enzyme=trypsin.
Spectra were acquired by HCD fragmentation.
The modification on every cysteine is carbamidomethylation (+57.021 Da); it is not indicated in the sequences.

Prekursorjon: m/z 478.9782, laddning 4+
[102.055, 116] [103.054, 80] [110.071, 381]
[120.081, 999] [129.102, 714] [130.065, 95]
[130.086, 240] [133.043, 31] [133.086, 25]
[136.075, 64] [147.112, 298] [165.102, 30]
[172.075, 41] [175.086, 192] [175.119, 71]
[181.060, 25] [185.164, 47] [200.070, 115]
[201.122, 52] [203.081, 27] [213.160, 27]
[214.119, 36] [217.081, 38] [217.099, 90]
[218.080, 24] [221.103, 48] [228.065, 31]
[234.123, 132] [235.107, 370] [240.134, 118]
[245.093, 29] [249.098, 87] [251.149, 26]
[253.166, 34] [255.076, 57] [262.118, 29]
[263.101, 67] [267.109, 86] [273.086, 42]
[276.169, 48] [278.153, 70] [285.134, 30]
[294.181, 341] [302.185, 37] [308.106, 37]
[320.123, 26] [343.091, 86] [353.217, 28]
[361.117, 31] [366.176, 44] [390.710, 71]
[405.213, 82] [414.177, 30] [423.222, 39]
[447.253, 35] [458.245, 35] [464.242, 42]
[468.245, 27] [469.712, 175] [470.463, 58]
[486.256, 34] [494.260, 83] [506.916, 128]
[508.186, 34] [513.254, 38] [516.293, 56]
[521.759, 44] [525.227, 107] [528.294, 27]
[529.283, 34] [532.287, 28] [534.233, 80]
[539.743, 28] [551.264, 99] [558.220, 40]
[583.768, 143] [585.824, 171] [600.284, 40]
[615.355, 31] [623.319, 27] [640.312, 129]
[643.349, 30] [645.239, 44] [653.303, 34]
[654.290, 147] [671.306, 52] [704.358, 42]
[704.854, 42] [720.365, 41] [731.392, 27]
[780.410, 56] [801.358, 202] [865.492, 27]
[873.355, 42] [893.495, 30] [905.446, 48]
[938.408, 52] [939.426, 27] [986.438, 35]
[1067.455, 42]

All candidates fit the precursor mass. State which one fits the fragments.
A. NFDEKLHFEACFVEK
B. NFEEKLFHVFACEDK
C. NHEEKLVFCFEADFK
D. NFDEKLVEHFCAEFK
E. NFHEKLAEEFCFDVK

It's D: NFDEKLVEHFCAEFK.

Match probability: 0.99
Interpreted peaks:
m/z 147.11: y1
m/z 294.18: y2
m/z 423.22: y3
m/z 494.26: y4
m/z 654.29: y5
m/z 801.36: y6
m/z 938.41: y7
m/z 469.71: y7^2+
m/z 1067.46: y8
m/z 534.23: y8^2+
m/z 583.77: y9^2+
m/z 640.31: y10^2+
m/z 704.36: y11^2+
m/z 551.26: y13^3+
m/z 600.28: y14^3+
m/z 262.12: b2
m/z 129.10: y1-H2O
m/z 130.09: y1-NH3
m/z 276.17: y2-H2O
m/z 405.21: y3-H2O
m/z 525.23: y8-H2O^2+
m/z 245.09: b2-NH3
m/z 234.12: a2
m/z 185.16: LV-CO internal
m/z 213.16: LV internal
m/z 235.11: FD-CO internal
m/z 249.10: EH-H2O internal
m/z 263.10: FD internal
m/z 267.11: EH internal
m/z 285.13: HF internal
m/z 308.11: FC internal
m/z 361.12: CAE internal
m/z 366.18: VEH internal
m/z 414.18: EHF internal
m/z 486.26: DEKL internal
m/z 508.19: FCAE internal
m/z 102.06: Imm-E
m/z 110.07: Imm-H
m/z 120.08: Imm-F
m/z 133.04: Imm-C(cam)
m/z 704.85: y11^2+ isotope